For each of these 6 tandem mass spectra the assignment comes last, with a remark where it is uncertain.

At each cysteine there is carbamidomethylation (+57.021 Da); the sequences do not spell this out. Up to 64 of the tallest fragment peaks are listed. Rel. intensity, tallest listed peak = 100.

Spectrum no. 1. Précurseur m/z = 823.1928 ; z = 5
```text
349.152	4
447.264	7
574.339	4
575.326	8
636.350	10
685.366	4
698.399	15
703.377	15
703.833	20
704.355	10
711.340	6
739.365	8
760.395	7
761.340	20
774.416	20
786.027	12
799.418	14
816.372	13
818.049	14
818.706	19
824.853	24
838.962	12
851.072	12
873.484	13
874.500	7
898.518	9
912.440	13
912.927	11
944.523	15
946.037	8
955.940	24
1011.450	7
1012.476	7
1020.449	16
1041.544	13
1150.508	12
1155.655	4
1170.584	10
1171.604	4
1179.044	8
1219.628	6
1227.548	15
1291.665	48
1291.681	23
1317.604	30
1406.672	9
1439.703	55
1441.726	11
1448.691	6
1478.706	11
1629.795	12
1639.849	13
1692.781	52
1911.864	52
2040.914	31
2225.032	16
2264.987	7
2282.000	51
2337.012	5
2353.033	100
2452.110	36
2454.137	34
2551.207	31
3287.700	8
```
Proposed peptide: AVALGYQAVAMGDSNIVVAGGQESMSQAPHCCHMRPALK
Estimated probability: 0.90
Formula: C172H279N53O54S5
Share of listed intensity explained: 48%
Observed mass: 4110.928 Da
Assignments: int. GYQ 349.152, b6 575.326, b7-18 685.366, y6-17 698.399, b7 703.377, y11^2 703.833, y12^2 739.365, y20^3 761.340, b8 774.416, y22^3 818.049, y23^3 851.072, b9 873.484, b10 944.523, y16^2 955.940, y17-18^2 1011.450, y17^2 1020.449, b14-17 1317.604, y11 1406.672, b15 1448.691, y14 1692.781, y20-17 2264.987, y20 2282.000, y21 2353.033, y22 2452.110, y23 2551.207

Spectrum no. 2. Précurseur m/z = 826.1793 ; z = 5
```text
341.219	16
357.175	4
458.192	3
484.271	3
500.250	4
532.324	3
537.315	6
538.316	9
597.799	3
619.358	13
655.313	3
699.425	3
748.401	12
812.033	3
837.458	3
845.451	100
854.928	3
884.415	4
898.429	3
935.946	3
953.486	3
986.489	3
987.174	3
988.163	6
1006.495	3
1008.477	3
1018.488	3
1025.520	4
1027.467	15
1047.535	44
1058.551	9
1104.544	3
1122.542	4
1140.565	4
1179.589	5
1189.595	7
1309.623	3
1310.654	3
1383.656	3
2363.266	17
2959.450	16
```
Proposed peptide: none found
Observed mass: 4125.860 Da

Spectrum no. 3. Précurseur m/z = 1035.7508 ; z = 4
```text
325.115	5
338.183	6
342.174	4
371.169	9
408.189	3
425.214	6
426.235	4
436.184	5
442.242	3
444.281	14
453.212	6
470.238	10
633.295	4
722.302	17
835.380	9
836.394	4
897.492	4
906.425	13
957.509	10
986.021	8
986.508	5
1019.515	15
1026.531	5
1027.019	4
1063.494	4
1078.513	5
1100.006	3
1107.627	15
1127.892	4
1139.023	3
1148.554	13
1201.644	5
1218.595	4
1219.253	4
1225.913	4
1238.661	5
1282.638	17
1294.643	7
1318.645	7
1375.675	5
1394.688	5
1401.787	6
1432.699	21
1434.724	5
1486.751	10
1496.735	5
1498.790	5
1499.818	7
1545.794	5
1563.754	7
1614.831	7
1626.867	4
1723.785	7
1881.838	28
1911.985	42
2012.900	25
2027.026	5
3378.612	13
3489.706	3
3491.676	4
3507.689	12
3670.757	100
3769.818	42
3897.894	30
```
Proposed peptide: GGQQVYQFLEDSPKPVVAAIMGTCMGGGLELALSCHYR
Estimated probability: 0.99
Formula: C180H283N49O55S4
Share of listed intensity explained: 60%
Observed mass: 4138.974 Da
Assignments: y2 338.183, b4 371.169, a5 442.242, b5-17 453.212, b5 470.238, b6 633.295, y5 722.302, y6 835.380, y7 906.425, y8 1019.515, y19^2 1063.494, y9 1148.554, y11 1318.645, y12 1375.675, y26^2 1394.688, y13 1432.699, b29^2 1496.735, y14 1563.754, y15 1723.785, y17 1881.838, y18 2012.900, y32-18 3489.706, y32 3507.689, y33 3670.757, y34 3769.818, y35 3897.894

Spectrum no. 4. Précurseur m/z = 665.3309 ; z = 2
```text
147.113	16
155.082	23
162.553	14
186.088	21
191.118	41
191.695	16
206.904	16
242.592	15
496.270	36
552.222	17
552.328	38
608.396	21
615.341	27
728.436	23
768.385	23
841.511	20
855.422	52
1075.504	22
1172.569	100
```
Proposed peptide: no confident match
Observed mass: 1328.647 Da

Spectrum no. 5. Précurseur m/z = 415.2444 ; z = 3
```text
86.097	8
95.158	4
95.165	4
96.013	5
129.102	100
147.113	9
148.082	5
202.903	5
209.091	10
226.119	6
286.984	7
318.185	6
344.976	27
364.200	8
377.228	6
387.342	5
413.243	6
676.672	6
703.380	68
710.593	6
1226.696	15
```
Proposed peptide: no reliable match
Observed mass: 1242.711 Da

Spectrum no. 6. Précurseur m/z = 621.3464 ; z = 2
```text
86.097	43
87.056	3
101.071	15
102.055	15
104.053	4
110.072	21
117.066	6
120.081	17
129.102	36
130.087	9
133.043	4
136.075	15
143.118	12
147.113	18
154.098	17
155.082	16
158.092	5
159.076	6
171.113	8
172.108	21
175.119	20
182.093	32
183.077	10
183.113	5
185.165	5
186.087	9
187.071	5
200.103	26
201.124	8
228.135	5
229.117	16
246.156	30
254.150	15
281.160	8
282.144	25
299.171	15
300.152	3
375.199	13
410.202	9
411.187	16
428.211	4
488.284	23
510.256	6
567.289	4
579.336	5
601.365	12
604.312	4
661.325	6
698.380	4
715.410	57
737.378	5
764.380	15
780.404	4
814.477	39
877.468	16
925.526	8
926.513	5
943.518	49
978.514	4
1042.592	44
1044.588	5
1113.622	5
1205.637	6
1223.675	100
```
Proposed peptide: none found
Observed mass: 1240.678 Da

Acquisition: The sample analysed here came from Nematostella vectensis. Peptides were produced with trypsin as the protease. Instrument | Q Exactive. Peaks come from MaxQuant's processed lists, in which most multiply charged fragments are given as 1+.